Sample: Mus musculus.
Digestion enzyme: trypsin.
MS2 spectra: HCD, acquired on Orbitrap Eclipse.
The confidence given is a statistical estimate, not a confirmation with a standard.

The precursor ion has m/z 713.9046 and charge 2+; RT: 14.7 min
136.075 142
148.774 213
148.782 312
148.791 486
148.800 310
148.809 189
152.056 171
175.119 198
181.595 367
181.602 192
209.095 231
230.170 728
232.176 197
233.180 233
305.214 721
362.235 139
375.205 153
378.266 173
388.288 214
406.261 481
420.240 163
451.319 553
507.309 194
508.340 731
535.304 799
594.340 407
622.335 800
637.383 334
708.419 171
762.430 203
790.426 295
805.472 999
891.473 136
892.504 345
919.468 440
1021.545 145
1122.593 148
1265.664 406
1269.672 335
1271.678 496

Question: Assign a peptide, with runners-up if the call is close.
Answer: [TMTpro]-TESPAEGK[TMTpro] [99%]

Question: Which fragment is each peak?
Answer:
| m/z | ion |
|---|---|
| 305.214 | tag ion |
| 378.266 | a1 |
| 406.261 | b1 |
| 451.319 | y1 |
| 507.309 | a2 |
| 508.340 | y2 |
| 535.304 | b2 |
| 594.340 | a3 |
| 622.335 | b3 |
| 637.383 | y3 |
| 708.419 | y4 |
| 762.430 | a5 |
| 790.426 | b5 |
| 805.472 | y5 |
| 891.473 | a6 |
| 892.504 | y6 |
| 919.468 | b6 |
| 1021.545 | y7 |

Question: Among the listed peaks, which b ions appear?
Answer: b1, b2, b3, b5 and b6.